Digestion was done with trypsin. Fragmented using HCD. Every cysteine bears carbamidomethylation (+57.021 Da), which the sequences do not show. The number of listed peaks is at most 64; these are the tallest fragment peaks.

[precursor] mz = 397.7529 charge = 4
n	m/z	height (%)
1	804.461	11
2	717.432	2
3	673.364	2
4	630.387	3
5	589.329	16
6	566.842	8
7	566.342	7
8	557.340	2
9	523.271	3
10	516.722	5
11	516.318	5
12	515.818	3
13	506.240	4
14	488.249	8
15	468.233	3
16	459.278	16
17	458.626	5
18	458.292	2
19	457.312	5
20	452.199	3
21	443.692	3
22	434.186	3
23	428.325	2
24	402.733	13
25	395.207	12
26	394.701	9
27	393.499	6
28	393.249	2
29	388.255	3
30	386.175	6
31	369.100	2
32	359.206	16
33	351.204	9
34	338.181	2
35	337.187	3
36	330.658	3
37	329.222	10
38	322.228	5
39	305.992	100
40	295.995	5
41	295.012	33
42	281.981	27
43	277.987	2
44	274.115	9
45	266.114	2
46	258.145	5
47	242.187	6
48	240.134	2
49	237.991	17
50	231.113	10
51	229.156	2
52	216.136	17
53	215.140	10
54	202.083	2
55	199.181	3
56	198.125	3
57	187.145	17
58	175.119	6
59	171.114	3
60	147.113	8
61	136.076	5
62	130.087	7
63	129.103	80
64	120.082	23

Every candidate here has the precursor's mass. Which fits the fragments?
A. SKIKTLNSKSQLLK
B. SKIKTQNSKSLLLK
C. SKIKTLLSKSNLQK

Best fit: C
Matches among the b and y ions: 11 for A, 9 for B and 14 for C.

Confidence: very high, 99%
Peak identities:
- y1+, 147.113
- y3+, 388.255
- y5+, 589.329
- y6+, 717.432
- y7+, 804.461
- y7++, 402.733
- y8++, 459.278
- y9++, 515.818
- y10++, 566.342
- y11++, 630.387
- y12+++, 458.292
- b2+, 216.136
- b3+, 329.222
- b4+, 457.312
- y1-H2O+, 129.103
- y1-NH3+, 130.087
- y2-NH3+, 258.145
- y10-H2O++, 557.340
- b2-H2O+, 198.125
- precursor-H2O++++, 393.249
- precursor-NH3++++, 393.499
- y10++ 13C, 566.842